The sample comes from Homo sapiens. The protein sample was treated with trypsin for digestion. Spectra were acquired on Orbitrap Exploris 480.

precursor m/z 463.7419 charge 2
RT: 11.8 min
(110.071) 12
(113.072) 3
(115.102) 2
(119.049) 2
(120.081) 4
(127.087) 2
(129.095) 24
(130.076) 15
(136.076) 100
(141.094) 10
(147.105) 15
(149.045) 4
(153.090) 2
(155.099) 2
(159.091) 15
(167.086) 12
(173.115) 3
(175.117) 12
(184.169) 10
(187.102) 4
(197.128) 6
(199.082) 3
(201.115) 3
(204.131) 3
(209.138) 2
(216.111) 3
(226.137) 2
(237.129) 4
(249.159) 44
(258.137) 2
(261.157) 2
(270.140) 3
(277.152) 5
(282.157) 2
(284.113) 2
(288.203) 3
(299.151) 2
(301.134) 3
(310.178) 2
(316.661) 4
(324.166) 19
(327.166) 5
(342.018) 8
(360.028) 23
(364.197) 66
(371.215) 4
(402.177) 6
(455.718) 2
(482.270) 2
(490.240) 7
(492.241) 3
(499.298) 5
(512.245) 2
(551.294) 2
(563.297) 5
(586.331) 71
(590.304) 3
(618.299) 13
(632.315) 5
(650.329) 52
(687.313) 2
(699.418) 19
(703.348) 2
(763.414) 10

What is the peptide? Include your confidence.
{"YLSQM(ox)LR": 0.99}

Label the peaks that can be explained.
y1 +R = 175.117 | y2 +L = 288.203 | y4 +QM(ox) = 563.297 | y4 2+ = 282.157 | y5 +S = 650.329 | y6 +L = 763.414 | b2 +YL = 277.152 | b4 +SQ = 492.241 | y4-CH4SO = 499.298 | y5-CH4SO = 586.331 | y5-H2O = 632.315 | y5-H2O 2+ = 316.661 | y6-CH4SO = 699.418 | a2 = 249.159 | Imm-Y = 136.076

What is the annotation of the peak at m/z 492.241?
The m/z 492.241 peak is b4, meaning the first 4 residues (YLSQ), charge 1+.

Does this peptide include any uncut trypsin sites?
None were missed.

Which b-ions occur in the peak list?
b2 and b4.

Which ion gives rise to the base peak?
m/z 136.076 is Imm-Y: the immonium ion of tyrosine.